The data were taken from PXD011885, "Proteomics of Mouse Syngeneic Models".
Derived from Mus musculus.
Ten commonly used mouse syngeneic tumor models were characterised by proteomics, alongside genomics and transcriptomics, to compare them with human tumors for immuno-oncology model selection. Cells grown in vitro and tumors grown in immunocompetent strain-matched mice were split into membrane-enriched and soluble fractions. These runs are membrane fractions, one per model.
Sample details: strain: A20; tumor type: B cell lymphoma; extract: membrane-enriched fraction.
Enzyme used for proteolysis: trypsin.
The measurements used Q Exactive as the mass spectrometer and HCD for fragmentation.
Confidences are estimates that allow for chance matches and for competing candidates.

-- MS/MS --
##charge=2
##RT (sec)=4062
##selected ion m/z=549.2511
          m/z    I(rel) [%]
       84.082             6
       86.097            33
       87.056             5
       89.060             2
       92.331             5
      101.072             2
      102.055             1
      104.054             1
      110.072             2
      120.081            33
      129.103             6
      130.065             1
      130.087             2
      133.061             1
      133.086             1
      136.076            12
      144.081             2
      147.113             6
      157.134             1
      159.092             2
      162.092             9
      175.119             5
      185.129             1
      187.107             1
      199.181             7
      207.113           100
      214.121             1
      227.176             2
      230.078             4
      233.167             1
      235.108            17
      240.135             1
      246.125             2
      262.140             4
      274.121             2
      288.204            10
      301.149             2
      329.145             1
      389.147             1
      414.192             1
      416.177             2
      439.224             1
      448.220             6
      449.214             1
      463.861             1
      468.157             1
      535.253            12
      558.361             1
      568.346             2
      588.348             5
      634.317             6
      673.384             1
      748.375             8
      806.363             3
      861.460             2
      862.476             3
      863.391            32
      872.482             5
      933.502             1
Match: SFGGDVSWDK
Match probability: 0.99
Alternatives: none in contention
Molecular formula: C49H68N12O17
Precursor mass error: +4.7 ppm
Share of listed intensity explained: 62%
Backbone bonds with an ion: 7 of 9
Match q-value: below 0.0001
Protein: Pescadillo homolog (Pes1, Q9EQ61)
Residues: 348-357
Precursor neutral mass: 1096.488 Da
Order not shown by the fragments: S1-F2, G4-D5
Peak identities:
mz,ion
84.082,Imm-K-NH3
120.081,Imm-F
129.103,y1-H2O
130.087,y1-NH3
147.113,y1
159.092,Imm-W
187.107,int. VS
207.113,a2
230.078,int. GGD
235.108,b2
262.140,y2
274.121,b3-H2O
329.145,int. GGDV
389.147,int. SWD
448.220,y3
535.253,y4
634.317,y5
806.363,y7
863.391,y8